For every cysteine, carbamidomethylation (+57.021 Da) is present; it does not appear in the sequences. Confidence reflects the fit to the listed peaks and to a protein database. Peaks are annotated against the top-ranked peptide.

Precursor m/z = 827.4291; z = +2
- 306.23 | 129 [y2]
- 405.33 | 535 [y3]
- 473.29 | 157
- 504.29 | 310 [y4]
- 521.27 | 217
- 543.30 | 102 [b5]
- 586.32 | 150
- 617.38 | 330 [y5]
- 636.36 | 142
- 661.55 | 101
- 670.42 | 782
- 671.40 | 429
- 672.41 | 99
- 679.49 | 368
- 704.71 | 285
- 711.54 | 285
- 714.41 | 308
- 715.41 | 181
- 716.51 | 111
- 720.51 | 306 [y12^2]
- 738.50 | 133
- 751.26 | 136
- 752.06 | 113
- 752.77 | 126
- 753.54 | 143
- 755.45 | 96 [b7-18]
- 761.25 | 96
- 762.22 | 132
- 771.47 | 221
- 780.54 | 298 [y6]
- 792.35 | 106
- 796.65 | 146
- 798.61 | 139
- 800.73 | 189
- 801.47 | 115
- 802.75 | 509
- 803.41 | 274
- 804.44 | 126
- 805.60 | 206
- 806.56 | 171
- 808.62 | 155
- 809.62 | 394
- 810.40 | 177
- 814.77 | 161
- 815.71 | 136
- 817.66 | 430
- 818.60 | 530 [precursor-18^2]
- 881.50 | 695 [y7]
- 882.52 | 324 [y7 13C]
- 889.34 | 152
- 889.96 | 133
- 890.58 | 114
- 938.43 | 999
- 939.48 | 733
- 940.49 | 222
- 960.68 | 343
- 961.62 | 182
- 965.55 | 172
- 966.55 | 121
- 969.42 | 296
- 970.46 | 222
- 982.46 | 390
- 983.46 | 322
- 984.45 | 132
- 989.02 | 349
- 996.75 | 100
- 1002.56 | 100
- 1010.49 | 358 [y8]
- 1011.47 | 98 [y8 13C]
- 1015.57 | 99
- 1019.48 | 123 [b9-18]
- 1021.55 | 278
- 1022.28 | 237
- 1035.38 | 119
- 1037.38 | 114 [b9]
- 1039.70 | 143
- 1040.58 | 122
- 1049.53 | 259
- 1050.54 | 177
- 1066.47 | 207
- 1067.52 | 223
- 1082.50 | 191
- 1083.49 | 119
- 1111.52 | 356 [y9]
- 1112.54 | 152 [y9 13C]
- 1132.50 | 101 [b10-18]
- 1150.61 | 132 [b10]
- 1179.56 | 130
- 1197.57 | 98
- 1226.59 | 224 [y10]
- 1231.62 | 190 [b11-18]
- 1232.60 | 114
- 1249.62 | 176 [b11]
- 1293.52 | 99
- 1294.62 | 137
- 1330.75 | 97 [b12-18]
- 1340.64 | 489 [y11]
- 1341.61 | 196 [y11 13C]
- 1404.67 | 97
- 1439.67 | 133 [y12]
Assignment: ITVNDTETYLVVMR [firm]
Formula: C72H120N18O24S | Theoretical neutral mass: 1652.8444 Da | Intensity explained: 29% | Bonds covered: 11 of 13 | Residues whose order the peaks leave open: I1-T2, M13-R14

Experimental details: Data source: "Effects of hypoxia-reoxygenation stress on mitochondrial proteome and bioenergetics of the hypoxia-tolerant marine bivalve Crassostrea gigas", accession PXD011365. The sample was prepared from Magallana gigas. Sample details: material: gill mitochondria; extract: phosphoprotein-enriched mitochondrial proteins. Proteolytic enzyme: trypsin. Fragment tolerance: 0.5 m/z.